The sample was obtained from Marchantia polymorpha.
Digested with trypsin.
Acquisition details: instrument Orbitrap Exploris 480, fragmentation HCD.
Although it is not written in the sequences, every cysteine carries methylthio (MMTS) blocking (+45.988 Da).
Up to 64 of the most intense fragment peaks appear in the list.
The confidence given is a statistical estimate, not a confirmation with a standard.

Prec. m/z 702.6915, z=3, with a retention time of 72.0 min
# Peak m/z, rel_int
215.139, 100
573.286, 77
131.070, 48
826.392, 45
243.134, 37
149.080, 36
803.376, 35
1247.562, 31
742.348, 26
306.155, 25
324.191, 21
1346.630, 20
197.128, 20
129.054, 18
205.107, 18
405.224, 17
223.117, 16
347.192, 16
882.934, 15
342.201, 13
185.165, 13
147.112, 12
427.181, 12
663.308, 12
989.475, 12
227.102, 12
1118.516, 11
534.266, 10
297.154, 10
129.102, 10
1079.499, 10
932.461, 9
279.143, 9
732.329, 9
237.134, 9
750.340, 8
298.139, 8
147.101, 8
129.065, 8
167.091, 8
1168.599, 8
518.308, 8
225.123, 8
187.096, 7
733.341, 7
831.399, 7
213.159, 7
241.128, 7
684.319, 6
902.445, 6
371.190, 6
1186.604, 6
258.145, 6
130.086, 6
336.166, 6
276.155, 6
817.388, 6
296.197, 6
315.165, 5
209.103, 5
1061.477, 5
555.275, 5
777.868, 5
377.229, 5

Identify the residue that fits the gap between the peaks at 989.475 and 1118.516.
A difference of 129.041 is observed; it matches glutamate (E), residue mass 129.043.

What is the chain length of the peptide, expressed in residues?
The peptide has 19 residues.

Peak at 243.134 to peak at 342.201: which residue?
A residue mass of 99.068, that of valine (V), matches the observed gap of 99.067.

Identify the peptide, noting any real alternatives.
EIVLPAHVEESVTEPEAEK
Probability: 0.99
Also possible: none

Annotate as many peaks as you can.
129.10 y1-H2O
130.09 y1-NH3
147.11 y1
185.17 int. IV-CO
209.10 int. AH
213.16 int. IV
215.14 a2
225.12 b2-H2O
227.10 int. EP
237.13 int. HV
243.13 b2
258.15 y2-H2O
276.16 y2
298.14 int. PEA
306.16 int. PAH
324.19 b3-H2O
342.20 b3
347.19 y3
405.22 int. PAHV
427.18 int. EPEA
534.27 int. PAHVE
555.28 y5-H2O
573.29 y5
663.31 int. PAHVEE
684.32 y6-H2O
733.34 y13-H2O 2+
742.35 y13 2+
777.87 y14 2+
803.38 y7
817.39 y15-H2O 2+
826.39 y15 2+
882.93 y16 2+
902.45 y8
932.46 y17 2+
989.48 y9
1118.52 y10
1186.60 b11-H2O
1247.56 y11
1346.63 y12

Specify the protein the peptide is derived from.
Uncharacterized protein (AXG93_2381s1380, A0A176VQ56), residues 1945 to 1963.

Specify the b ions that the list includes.
b2 and b3.

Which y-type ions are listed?
y1, y2, y3, y5, y7, y8, y9, y10, y11, y12, y13, y14, y15, y16 and y17.